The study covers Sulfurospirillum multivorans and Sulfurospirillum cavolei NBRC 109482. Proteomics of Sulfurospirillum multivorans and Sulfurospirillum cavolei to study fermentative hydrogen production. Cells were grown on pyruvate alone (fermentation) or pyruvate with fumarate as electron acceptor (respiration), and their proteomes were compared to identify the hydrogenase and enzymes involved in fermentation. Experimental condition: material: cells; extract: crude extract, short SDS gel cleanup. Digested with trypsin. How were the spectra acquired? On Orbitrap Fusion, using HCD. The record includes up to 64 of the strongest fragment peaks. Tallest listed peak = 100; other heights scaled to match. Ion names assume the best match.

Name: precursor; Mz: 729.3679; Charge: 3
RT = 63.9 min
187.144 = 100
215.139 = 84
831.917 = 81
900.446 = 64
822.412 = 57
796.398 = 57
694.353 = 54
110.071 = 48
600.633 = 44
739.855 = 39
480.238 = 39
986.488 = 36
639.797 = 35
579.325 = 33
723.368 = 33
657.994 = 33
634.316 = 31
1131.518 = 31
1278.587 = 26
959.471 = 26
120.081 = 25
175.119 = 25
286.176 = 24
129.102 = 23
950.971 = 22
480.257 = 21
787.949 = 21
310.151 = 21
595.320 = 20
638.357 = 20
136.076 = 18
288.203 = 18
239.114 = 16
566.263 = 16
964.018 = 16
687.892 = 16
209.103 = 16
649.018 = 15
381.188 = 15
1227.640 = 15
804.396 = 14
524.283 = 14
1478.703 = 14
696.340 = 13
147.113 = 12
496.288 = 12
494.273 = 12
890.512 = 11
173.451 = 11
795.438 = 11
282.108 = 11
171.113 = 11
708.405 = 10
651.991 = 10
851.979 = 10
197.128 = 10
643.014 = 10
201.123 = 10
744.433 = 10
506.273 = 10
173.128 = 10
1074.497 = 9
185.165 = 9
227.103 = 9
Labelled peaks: 187.14 (a2) | 215.14 (b2) | 831.92 (y15++) | 900.45 (y16++) | 822.41 (y7) | 796.40 (y14++) | 694.35 (y6) | 110.07 (imm. H) | 739.86 (y13++) | 480.24 (y8++) | 986.49 (y18++) | 639.80 (y11++) | 579.33 (y5) | 723.37 (precursor-H2O+++) | 657.99 (y18+++) | 634.32 (y17+++) | 1131.52 (y10) | 1278.59 (y11) | 959.47 (y8) | 120.08 (imm. F) | 175.12 (y1) | 286.18 (b3) | 950.97 (y17++) | 480.26 (y4) | 310.15 (internal ATH) | 595.32 (b6) | 136.08 (imm. Y) | 239.11 (internal TH) | 566.26 (y10++) | 209.10 (internal HA) | 381.19 (internal ATHA) | 1227.64 (b12) | 804.40 (b15++) | 524.28 (b5) | 1478.70 (y13) | 696.34 (y12++) | 496.29 (a5) | 890.51 (b9-H2O) | 795.44 (b8) | 708.41 (b7) | 197.13 (b2-H2O) | 201.12 (internal LS) | 506.27 (b5-H2O) | 173.13 (internal LS-CO) | 1074.50 (y9)
Leading candidate: TLATHALSIFGDHQDVYAAR
Posterior probability: 90%
Modified residues: none; Formula: C97H148N28O30; Cleavages seen: 16 of 19; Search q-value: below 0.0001; Protein: Pyruvate-ferredoxin/flavodoxin oxidoreductase (por, A0AA86AQI5); Position in protein: 115-134; Species: Sulfurospirillum multivorans; Neutral mass: 2185.082 Da; Stretches of unproven order: T1-L2, Y17-A19